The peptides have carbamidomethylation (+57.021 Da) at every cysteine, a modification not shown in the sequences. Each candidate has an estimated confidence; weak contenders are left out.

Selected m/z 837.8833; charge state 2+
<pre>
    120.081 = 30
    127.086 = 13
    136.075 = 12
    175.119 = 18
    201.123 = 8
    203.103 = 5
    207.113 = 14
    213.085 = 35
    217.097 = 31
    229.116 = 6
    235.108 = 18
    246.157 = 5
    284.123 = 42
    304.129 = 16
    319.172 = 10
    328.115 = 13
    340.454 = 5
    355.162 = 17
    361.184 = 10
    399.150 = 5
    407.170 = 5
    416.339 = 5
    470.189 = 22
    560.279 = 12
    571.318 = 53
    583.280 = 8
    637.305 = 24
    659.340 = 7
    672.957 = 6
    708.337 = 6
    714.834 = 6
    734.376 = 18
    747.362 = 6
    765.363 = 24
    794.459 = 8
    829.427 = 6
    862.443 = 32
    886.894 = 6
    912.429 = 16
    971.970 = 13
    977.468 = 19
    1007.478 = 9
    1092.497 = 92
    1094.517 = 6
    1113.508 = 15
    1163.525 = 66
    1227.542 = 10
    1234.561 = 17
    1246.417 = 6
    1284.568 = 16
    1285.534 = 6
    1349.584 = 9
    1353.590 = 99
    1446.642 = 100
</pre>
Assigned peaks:
* 175.12 = y1
* 361.18 = y3
* 571.32 = y5
* 734.38 = y6
* 862.44 = y7
* 977.47 = y8
* 1092.50 = y9
* 1163.53 = y10
* 1234.56 = y11
* 1349.58 = y12
* 1446.64 = y13
* 229.12 = b2
* 583.28 = b6
* 714.83 = y13-H2O(2+)
* 1353.59 = b13-H2O
* 201.12 = a2
* 213.09 = int. DP
* 284.12 = int. PDA
* 328.12 = int. DPD
* 355.16 = int. PDAA
* 399.15 = int. DPDA
* 470.19 = int. PDAAN[Deamidated]
* 136.08 = immonium Y
Candidate: IDPDAAN[Deamidated]DQYPIGER - high, 99%
PTMs: deamidation on N7
Molecular formula: C71H107N19O28
Calculated mass: 1673.7533 Da
Error: -0.7 ppm
Explained intensity: 66%
Backbone bonds with an ion: 11 of 14
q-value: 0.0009

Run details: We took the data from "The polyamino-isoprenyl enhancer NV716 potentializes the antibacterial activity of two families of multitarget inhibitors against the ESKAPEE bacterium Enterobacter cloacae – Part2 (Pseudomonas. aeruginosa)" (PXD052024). The origin of the sample is Pseudomonas aeruginosa BWHPSA046. Sample details: strain: PAO1; material: total cell lysate; extract: streptavidin enrichment of desthiobiotin-clicked proteins. The digesting enzyme was trypsin. Measurements were performed with Q Exactive Plus as the instrument. Note that fragments of known charge are reported as if singly charged.